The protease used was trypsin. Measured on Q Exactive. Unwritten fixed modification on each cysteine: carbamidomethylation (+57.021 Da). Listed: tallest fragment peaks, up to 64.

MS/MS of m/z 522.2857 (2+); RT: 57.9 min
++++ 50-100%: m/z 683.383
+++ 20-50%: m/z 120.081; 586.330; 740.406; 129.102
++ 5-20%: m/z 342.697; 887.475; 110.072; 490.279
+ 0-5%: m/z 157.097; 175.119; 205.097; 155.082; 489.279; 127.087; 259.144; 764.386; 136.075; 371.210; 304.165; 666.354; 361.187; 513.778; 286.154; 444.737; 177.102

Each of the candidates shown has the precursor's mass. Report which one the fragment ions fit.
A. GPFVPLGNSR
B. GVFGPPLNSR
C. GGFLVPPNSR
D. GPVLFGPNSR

B. Compare the matched b and y ions: 2 for A, 9 for B, 1 for C and 2 for D.

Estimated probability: 99%
Ion assignments:
y1 175.119
y4 489.279
y5 586.330
y6 683.383
y7 740.406
y8 887.475
b2 157.097
b3 304.165
b4 361.187
y6-NH3 666.354
b3-H2O 286.154
a2 129.102
GP-CO internal 127.087
GP internal 155.082
FG-CO internal 177.102
FG internal 205.097
imm. F 120.081